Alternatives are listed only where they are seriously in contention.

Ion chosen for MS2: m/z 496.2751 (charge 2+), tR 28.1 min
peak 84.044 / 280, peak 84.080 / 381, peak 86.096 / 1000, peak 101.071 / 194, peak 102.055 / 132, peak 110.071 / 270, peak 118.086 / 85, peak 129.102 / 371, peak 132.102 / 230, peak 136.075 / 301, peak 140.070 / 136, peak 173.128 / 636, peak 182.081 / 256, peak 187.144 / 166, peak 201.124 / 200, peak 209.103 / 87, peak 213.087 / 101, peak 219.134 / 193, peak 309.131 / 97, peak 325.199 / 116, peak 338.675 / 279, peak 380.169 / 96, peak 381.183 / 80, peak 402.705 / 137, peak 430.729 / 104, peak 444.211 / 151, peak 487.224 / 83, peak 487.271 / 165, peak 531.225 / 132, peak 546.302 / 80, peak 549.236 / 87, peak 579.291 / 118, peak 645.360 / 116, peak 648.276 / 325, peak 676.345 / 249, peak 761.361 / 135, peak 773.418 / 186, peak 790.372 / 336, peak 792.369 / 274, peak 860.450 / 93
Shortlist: {"KLSSTQQSL": "very likely"}
PTMs: none
Elemental formula: C41H74N12O16
Theoretical neutral mass: 990.5346 Da
Explained intensity: 37%
Cleavages seen: 3 of 8
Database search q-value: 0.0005
From protein: ELKS/Rab6-interacting/CAST family member 1 (ERC1, Q8IUD2)
Residues whose order the peaks leave open: K1-Q6
Explained peaks:
- 84.044: Imm-Q-NH3
- 84.080: Imm-K-NH3
- 86.096: Imm-L/I
- 101.071: Imm-Q
- 132.102: y1
- 201.124: y2-H2O
- 219.134: y2
- 430.729: b8²⁺
- 487.271: precursor-H2O²⁺
- 645.360: b6
- 773.418: b7
- 860.450: b8

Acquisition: The sample material stems from Homo sapiens. Conditions of this sample: run type: fraction series; strain: SK-N-MC expressing HLA-A*02:01; material: cells; health: Ewing sarcoma; treatment: interferon gamma; dose: 100 IU/mL; time: 24 h; extract: HLA class I peptides (bb7.2 immunoprecipitation); fraction: 10. The analysis was done without digesting the sample with a protease. Run on Orbitrap Fusion, fragmented with HCD.